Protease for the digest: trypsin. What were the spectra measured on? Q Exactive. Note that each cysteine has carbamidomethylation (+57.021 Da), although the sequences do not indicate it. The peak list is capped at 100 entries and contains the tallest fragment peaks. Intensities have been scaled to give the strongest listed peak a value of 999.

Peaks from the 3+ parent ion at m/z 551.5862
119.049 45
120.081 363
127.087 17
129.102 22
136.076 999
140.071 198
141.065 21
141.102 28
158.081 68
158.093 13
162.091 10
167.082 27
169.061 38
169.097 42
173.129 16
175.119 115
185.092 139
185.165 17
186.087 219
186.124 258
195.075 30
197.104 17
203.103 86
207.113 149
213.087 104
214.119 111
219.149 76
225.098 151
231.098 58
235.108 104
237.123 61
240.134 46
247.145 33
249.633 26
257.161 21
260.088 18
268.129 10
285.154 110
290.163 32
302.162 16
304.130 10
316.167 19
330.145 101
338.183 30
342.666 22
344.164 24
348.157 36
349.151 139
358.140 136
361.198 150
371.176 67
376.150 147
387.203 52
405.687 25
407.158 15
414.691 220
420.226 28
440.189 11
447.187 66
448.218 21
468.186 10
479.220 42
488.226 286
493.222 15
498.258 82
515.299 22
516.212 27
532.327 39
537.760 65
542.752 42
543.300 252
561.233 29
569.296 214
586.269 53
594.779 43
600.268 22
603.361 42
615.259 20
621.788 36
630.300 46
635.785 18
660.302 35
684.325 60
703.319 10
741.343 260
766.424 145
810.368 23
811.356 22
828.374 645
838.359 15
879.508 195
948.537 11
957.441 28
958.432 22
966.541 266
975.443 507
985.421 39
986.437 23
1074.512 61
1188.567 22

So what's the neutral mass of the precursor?
Taking the proton mass 1.00728 off the m/z and then multiplying by 3 gives 1651.737 Da.

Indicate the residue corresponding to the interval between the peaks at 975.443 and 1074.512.
The gap equals 99.069 and corresponds to valine (V), which has a residue mass of 99.068.

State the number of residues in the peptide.
14 residues long.

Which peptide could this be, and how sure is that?
ETYANVFSGDAHWR (99%)

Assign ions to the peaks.
175.119 is y1 | 361.198 is y2 | 498.258 is y3 | 249.633 is y3(2+) | 569.296 is y4 | 285.154 is y4(2+) | 684.325 is y5 | 342.666 is y5(2+) | 741.343 is y6 | 371.176 is y6(2+) | 828.374 is y7 | 414.691 is y7(2+) | 975.443 is y8 | 488.226 is y8(2+) | 1074.512 is y9 | 537.760 is y9(2+) | 594.779 is y10(2+) | 630.300 is y11(2+) | 231.098 is b2 | 158.093 is y1-NH3 | 810.368 is y7-H2O | 811.356 is y7-NH3 | 405.687 is y7-H2O(2+) | 957.441 is y8-H2O | 479.220 is y8-H2O(2+) | 586.269 is y10-NH3(2+) | 621.788 is y11-NH3(2+) | 703.319 is y12-NH3(2+) | 213.087 is b2-H2O | 376.150 is b3-H2O | 447.187 is b4-H2O | 561.233 is b5-H2O | 660.302 is b6-H2O | 203.103 is a2 | 186.087 is internal AN | 186.124 is internal NV-CO | 207.113 is internal YA-CO | 214.119 is internal NV | 219.149 is internal VF-CO | 235.108 is internal YA | 247.145 is internal VF | 260.088 is internal SGD | 349.151 is internal YAN | 407.158 is internal FSGD | 448.218 is internal YANV | 120.081 is immonium F | 136.076 is immonium Y
Probable co-eluting peptide: HSIYAPFLR [z=2] - 225.098 is b2 | 338.183 is b3 | 532.327 is y4 | 603.361 is y5 | 766.424 is y6 | 879.508 is y7 | 966.541 is y8